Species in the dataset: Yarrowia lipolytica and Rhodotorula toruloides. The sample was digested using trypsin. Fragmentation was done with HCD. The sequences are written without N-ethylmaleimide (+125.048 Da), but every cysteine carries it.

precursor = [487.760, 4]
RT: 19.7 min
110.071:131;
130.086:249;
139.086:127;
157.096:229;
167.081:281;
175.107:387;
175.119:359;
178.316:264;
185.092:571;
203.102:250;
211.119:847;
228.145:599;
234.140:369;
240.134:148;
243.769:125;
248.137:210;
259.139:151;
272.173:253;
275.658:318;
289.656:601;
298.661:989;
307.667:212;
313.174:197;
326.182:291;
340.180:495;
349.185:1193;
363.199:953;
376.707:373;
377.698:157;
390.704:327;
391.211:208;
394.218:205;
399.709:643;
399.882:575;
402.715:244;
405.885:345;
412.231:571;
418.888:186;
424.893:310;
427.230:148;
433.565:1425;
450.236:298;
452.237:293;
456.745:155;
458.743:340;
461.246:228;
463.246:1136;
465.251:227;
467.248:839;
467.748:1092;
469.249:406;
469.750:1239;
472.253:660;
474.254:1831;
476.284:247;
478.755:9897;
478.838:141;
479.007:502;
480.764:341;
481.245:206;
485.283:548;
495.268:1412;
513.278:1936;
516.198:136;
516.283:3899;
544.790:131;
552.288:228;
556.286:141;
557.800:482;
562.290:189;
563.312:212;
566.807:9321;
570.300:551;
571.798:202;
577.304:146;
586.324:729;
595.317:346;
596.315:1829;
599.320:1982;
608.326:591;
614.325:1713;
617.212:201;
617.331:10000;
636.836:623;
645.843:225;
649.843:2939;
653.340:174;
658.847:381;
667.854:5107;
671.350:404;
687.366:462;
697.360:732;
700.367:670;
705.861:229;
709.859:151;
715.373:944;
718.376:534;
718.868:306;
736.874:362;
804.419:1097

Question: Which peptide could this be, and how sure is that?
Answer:
- ARPSTTTTTARPGSSLSTR, very strong, 99%

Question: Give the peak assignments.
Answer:
m/z 157.096: int. PS-CO
m/z 167.081: int. PS-H2O
m/z 175.107: int. TT-CO
m/z 175.119: y1
m/z 185.092: int. PS
m/z 203.102: int. TT
m/z 211.119: b2-NH3
m/z 228.145: b2
m/z 248.137: b5-H2O 2+
m/z 259.139: y2-NH3
m/z 298.661: b6-H2O 2+
m/z 307.667: b6 2+
m/z 349.185: b7-H2O 2+
m/z 363.199: y3
m/z 394.218: b4-H2O
m/z 399.709: b8-H2O 2+
m/z 402.715: y8 2+
m/z 412.231: b4
m/z 433.565: b13 3+
m/z 450.236: b9-H2O 2+
m/z 472.253: y9-NH3 2+
m/z 476.284: y4
m/z 480.764: y9 2+
m/z 485.283: a5
m/z 495.268: b5-H2O
m/z 513.278: b5
m/z 516.283: y10 2+
m/z 557.800: y11-H2O 2+
m/z 563.312: y5
m/z 566.807: y11 2+
m/z 596.315: b6-H2O
m/z 608.326: y12-H2O 2+
m/z 614.325: b6
m/z 617.331: y12 2+
m/z 649.843: b13 2+
m/z 658.847: y13-H2O 2+
m/z 667.854: y13 2+
m/z 697.360: b7-H2O
m/z 709.859: y14-NH3 2+
m/z 715.373: b7
m/z 718.376: y14 2+
m/z 736.874: b15 2+
m/z 804.419: y8

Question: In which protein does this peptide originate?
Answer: BY PROTMAP: gi|647401328|emb|CDR47500.1| RHTO0S14e04324g1_1 [Rhodosporidium toruloides] (FGENESH: predicted gene_2.675, A0A0K3CAS6, Rhodotorula toruloides), residues 301 to 319.

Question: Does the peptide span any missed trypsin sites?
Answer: Zero.

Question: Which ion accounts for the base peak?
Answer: m/z 617.331 corresponds to y12 2+, i.e. the last 12 residues (TTARPGSSLSTR), charge 2+.

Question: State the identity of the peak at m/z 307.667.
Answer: m/z 307.667 is identified as b6 2+, representing the first 6 residues (ARPSTT), charge 2+.